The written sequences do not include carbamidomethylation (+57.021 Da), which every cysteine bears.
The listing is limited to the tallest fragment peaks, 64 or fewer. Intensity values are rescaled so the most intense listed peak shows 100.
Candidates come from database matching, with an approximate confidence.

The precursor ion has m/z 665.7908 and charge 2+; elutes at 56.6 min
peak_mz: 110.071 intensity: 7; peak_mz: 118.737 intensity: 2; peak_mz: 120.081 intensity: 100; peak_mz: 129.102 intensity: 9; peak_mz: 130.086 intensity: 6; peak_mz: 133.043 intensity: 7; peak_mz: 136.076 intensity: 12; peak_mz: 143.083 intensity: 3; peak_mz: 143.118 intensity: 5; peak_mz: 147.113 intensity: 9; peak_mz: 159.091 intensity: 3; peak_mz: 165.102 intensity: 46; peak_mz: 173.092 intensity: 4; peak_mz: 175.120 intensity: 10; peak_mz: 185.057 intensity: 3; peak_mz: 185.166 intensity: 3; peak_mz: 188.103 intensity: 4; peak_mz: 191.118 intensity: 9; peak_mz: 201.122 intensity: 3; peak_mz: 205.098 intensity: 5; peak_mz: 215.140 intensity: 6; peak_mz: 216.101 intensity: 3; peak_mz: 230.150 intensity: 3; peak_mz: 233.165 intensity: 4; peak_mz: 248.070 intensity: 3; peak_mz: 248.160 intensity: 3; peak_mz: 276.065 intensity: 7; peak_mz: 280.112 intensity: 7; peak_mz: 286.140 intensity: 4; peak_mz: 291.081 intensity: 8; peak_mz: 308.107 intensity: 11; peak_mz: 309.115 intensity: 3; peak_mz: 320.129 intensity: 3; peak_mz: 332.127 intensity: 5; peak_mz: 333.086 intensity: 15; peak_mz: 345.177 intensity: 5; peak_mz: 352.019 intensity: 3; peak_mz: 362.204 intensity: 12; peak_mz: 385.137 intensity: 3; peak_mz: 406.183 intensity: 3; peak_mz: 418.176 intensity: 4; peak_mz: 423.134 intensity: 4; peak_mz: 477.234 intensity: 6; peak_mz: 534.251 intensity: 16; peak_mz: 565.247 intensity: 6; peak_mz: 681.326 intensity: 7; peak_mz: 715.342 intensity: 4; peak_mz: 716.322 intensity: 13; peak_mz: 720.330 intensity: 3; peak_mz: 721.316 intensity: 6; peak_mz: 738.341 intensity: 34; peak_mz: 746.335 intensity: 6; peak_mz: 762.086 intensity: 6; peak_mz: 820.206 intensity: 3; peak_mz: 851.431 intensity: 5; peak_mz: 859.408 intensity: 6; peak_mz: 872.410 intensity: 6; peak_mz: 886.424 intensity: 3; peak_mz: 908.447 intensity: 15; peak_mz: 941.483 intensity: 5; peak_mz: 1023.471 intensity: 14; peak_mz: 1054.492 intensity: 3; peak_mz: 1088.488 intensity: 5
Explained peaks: 147.113 y1 +K, 248.160 y2 +T, 362.204 y3 +N, 477.234 y4 +D, 534.251 y5 +G, 681.326 y6 +F, 738.341 y7 +G, 851.431 y8 +L, 908.447 y9 +G, 1023.471 y10 +D, 308.107 b2 +FC, 423.134 b3 +D, 129.102 y1-H2O, 130.086 y1-NH3, 230.150 y2-H2O, 345.177 y3-NH3, 720.330 y7-H2O, 721.316 y7-NH3, 280.112 a2, 205.098 int. GF, 248.070 int. CD-CO, 276.065 int. CD, 286.140 int. DGL, 333.086 int. CDG, 120.081 immonium F, 133.043 immonium C(cam)
First choice: FCDGLGFGDNTK
Estimated confidence: 0.99
Mods: only the fixed ones
Chemical formula: C57H83N15O20S
Backbone bonds with an ion: 10 of 11
Source protein: Glycerol-3-phosphate dehydrogenase [NAD(+)], cytoplasmic (GPD1, P21695)
Observed mass: 1329.567 Da

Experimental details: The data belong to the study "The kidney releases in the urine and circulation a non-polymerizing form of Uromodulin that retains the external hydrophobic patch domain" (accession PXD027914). The sample originates from Homo sapiens. Immunoprecipitation with anti-THP+EHP antibody; urea denaturation, TCEP reduction, chloroacetamide alkylation, PNGase F deglycosylation, trypsin/LysC or chymotrypsin digestion, C18 cleanup; Orbitrap Fusion Lumos (CID or EThcD) or Exploris 480 with FAIMS. Sample conditions: material: urine; method: Orbitrap Exploris 480, FAIMS 3 compensation voltages, 180 min gradient. Enzymatic digestion was performed using trypsin. The technique used to fragment the peptides was HCD.